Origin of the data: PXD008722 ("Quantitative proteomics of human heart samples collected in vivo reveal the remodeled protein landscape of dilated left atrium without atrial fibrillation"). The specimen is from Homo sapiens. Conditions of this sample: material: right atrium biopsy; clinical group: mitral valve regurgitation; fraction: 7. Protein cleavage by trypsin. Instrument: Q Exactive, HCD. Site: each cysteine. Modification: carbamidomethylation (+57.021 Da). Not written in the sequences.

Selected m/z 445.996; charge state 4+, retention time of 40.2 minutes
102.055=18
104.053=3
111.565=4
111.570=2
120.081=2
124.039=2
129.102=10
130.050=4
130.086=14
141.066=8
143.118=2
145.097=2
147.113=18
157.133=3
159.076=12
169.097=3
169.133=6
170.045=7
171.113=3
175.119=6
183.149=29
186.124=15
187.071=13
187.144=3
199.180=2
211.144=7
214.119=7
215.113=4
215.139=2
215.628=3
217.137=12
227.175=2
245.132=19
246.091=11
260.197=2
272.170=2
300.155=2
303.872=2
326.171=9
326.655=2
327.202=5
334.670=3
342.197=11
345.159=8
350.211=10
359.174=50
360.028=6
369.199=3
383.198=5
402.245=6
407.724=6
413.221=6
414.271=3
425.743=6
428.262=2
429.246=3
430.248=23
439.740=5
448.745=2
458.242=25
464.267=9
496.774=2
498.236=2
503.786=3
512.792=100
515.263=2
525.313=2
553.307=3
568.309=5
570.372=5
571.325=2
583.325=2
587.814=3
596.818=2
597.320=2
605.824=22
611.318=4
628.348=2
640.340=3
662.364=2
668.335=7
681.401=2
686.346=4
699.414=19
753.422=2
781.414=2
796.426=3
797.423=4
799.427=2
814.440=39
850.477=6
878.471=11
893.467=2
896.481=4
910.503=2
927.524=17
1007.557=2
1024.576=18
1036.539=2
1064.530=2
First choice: IMNVIGEPIDERGPIK (0.99)
Mods: none | Elemental formula: C78H133N21O24S | Theoretical neutral mass: 1779.9553 Da | Taxon: Homo sapiens
Ions assigned:
m/z 147.113: y1
m/z 260.197: y2
m/z 414.271: y4
m/z 570.372: y5
m/z 699.414: y6
m/z 350.211: y6^2
m/z 814.440: y7
m/z 407.724: y7^2
m/z 927.524: y8
m/z 464.267: y8^2
m/z 1024.576: y9
m/z 512.792: y9^2
m/z 342.197: y9^3
m/z 605.824: y11^2
m/z 662.364: y12^2
m/z 245.132: b2
m/z 359.174: b3
m/z 458.242: b4
m/z 571.325: b5
m/z 628.348: b6
m/z 129.102: y1-H2O
m/z 130.086: y1-NH3
m/z 681.401: y6-H2O
m/z 796.426: y7-H2O
m/z 910.503: y8-NH3
m/z 1007.557: y9-NH3
m/z 503.786: y9-H2O^2
m/z 568.309: y10-H2O^2
m/z 596.818: y11-H2O^2
m/z 611.318: b6-NH3
m/z 217.137: a2
m/z 430.248: a4
m/z 143.118: int. IG-CO
m/z 159.076: int. GE-CO
m/z 171.113: int. IG
m/z 183.149: int. PI-CO
m/z 186.124: int. NV-CO
m/z 187.071: int. GE
m/z 211.144: int. PI
m/z 214.119: int. NV
m/z 246.091: int. MN
m/z 300.155: int. IGE
m/z 326.171: int. PID
m/z 327.202: int. NVI
m/z 345.159: int. MNV
m/z 668.335: int. PIDERG
m/z 102.055: imm(E)
m/z 104.053: imm(M)
m/z 597.320: y11-H2O^2 iso1